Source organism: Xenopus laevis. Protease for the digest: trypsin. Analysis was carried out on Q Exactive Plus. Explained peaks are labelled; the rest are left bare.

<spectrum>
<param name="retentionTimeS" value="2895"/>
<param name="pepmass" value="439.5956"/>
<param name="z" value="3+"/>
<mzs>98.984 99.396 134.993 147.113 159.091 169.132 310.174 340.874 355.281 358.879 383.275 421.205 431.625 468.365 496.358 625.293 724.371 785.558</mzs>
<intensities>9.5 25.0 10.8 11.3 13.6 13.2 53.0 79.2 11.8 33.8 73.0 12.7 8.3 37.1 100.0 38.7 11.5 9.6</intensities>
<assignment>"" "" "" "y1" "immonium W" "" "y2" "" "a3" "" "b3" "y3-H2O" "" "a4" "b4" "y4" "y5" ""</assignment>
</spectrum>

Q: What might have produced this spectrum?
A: RLLLPVWEYK
Match probability: 99%

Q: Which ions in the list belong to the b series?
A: b3 and b4.

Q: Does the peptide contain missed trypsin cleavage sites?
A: The number of missed sites is 1: after R1.

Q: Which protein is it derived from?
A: ATP-dependent RNA helicase DHX15 (XELAEV_18008967mg, A0A974I0C3), residues 102 to 111 (other genes whose proteins hold it: 1).